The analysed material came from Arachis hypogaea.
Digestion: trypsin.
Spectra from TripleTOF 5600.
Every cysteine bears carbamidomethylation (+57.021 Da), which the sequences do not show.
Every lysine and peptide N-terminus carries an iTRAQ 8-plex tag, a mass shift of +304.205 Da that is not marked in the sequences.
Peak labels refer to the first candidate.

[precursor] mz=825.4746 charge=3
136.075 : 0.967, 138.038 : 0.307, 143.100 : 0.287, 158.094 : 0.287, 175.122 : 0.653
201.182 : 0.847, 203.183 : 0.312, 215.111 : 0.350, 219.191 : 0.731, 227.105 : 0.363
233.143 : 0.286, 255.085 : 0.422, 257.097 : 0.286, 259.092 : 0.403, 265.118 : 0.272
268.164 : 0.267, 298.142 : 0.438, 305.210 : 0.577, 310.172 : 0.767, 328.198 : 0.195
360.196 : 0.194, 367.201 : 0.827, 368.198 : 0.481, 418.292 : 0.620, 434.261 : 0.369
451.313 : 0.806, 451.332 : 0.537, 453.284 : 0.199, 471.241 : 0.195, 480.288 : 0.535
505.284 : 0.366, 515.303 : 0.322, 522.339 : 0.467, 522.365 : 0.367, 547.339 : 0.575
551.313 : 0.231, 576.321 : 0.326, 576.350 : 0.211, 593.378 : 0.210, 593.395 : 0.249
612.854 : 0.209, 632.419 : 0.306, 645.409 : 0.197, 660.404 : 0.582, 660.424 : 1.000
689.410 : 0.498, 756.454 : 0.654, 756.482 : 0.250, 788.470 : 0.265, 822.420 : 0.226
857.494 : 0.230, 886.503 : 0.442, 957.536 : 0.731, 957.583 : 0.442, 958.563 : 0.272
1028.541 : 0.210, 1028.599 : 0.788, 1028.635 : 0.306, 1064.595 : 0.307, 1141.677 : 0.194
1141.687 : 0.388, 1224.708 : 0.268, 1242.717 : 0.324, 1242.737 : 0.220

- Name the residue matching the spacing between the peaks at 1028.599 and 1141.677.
  Observed difference: 113.078. Matching residue: leucine or isoleucine (L/I). Residue mass: 113.084.

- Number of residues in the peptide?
  17 residues.

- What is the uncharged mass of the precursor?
  Neutral mass = 3 × (m/z − 1.00728) = 2473.402 Da.

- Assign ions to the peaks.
  660.424 -> b3, 136.075 -> Y immonium, 451.313 -> y1, 1028.599 -> b7, 756.454 -> y4, 418.292 -> b1, 305.210 -> intact tag, 547.339 -> b2, 886.503 -> b5, 298.142 -> internal PEA, 522.365 -> y2, 1242.717 -> b9, 632.419 -> a3, 1224.708 -> b9-H2O, 593.395 -> y3, 1141.677 -> b8

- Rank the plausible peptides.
  IELPEAAITYVDVYAAK
Reliability: firm

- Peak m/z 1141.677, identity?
  Ion: b8. m/z: 1141.677. Corresponds to the first 8 residues (IELPEAAI), charge 1+.

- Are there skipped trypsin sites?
  No.

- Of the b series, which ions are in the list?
  b1, b2, b3, b5, b7, b8 and b9.